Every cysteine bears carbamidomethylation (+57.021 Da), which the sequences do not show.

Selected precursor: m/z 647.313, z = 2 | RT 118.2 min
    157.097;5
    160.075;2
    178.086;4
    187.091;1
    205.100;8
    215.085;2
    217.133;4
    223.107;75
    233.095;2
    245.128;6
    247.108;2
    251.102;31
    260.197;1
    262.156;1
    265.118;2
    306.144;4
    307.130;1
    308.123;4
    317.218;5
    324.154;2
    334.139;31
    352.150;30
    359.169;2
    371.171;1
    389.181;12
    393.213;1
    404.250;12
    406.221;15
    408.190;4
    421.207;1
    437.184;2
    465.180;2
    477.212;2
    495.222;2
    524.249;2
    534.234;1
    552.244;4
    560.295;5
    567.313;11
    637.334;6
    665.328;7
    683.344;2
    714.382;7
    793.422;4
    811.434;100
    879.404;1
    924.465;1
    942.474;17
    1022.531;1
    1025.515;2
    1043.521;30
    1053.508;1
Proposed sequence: SYTMPFYSGIK
Match probability: 50%
Also possible: SYTMPFYSGLK (prob. 50%)
Measured neutral mass: 1292.611 Da
Assigned peaks, assuming the first:
    157.097;5 "n/a"
    160.075;2 "n/a"
    178.086;4 "n/a"
    187.091;1 "n/a"
    205.100;8 "n/a"
    215.085;2 "n/a"
    217.133;4 "internal PF-CO"
    223.107;75 "a2"
    233.095;2 "b2-H2O"
    245.128;6 "internal PF"
    247.108;2 "internal YT-H2O"
    251.102;31 "b2"
    260.197;1 "y2"
    262.156;1 "n/a"
    265.118;2 "internal YT"
    306.144;4 "n/a"
    307.130;1 "n/a"
    308.123;4 "internal YSG"
    317.218;5 "y3"
    324.154;2 "a3"
    334.139;31 "b3-H2O"
    352.150;30 "b3"
    359.169;2 "n/a"
    371.171;1 "n/a"
    389.181;12 "n/a"
    393.213;1 "n/a"
    404.250;12 "y4"
    406.221;15 "y7^2"
    408.190;4 "internal PFY"
    421.207;1 "internal YSGI"
    437.184;2 "n/a"
    465.180;2 "b4-H2O"
    477.212;2 "n/a"
    495.222;2 "internal PFYS"
    524.249;2 "n/a"
    534.234;1 "n/a"
    552.244;4 "internal PFYSG"
    560.295;5 "n/a"
    567.313;11 "y5"
    637.334;6 "n/a"
    665.328;7 "internal PFYSGI"
    683.344;2 "n/a"
    714.382;7 "y6"
    793.422;4 "y7-H2O"
    811.434;100 "y7"
    879.404;1 "n/a"
    924.465;1 "y8-H2O"
    942.474;17 "y8"
    1022.531;1 "n/a"
    1025.515;2 "y9-H2O"
    1043.521;30 "y9"
    1053.508;1 "n/a"

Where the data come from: Organism(s): Aquifex aeolicus. The sample: strain: VF5; material: cells; medium: SME mineral medium with thiosulfate under H2/CO2; time: late exponential phase; extract: total protein extract (5% SDS), S-Trap digestion. Protein cleavage by trypsin. These are HCD spectra acquired on Q Exactive.